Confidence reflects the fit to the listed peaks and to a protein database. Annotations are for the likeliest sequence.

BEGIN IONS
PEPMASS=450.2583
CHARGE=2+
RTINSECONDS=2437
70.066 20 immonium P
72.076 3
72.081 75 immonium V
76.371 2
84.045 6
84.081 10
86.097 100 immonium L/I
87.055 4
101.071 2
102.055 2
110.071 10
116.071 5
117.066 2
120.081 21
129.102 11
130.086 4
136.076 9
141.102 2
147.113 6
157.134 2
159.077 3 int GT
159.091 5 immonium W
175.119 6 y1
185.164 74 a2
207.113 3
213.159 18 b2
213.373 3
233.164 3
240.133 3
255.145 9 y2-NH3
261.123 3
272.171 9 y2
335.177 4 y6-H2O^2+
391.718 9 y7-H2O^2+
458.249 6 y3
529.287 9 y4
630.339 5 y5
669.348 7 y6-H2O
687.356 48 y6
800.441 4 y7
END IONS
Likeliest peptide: VLGTAWPR
Probability: 99%
Lower-ranked matches: none
Modifications: none; Molecular formula: C42H66N12O10; Calculated monoisotopic mass: 898.5025 Da; Mass error: -0.5 ppm; Explained intensity: 78%; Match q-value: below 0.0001

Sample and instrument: The analysed material came from Maribacter sp. MAR_2009_72. Experimental condition: strain: MAR_2009_72 (DSM 29384); material: cells; medium: HaHa_100V with 0.3 g/L casamino acids; treatment: galactose; dose: 2 g/L; time: harvest at OD600 0.25. The digest was prepared with trypsin. Fragmentation by HCD; spectra measured on Q Exactive HF.